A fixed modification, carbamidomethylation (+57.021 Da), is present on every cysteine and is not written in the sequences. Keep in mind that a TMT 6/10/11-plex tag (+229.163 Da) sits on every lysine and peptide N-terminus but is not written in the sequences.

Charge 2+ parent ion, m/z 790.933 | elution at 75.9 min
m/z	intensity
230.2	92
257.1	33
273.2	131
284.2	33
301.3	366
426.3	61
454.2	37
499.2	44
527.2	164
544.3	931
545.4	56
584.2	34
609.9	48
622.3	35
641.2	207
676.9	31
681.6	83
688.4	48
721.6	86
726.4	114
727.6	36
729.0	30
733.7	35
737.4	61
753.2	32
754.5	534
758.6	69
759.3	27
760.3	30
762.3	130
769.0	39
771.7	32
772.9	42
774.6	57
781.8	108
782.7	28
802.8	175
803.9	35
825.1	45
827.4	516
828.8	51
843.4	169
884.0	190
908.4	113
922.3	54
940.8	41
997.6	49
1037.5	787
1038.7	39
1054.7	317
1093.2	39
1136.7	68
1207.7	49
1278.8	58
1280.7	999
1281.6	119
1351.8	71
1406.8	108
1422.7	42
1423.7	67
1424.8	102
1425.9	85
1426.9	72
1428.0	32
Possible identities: {"APEGGIPADVAAQR": "very strong"}
Modified residues: only the fixed ones | Formula: C65[13C]4H114N19[15N]O22 | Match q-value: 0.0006 | Taxon: Paratrimastix pyriformis | Neutral mass: 1579.851 Da | Residues whose order the peaks leave open: P2-E3, G5-I6, P7-D9
Ions assigned:
273.2 → a1
301.3 → b1
527.2 → b3
544.3 → y5
545.4 → y5 isotope
584.2 → b4
641.2 → b5 or y13++
726.4 → a6
754.5 → b6
781.8 → precursor-H2O++
827.4 → y8
997.6 → y10
1037.5 → b9
1038.7 → b9 isotope
1054.7 → y11
1136.7 → b10
1207.7 → b11
1278.8 → b12
1280.7 → y13
1281.6 → y13 isotope
1406.8 → b13

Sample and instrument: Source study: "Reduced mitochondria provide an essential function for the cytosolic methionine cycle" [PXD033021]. The specimen is from Paratrimastix pyriformis. Sample conditions: material: cells; tmt channels: differential centrifugation subcellular fractions (LOPIT). Digest: trypsin. The mass spectrometer used was Orbitrap Fusion, with CID as the fragmentation method. Fragment tolerance: 0.5 m/z.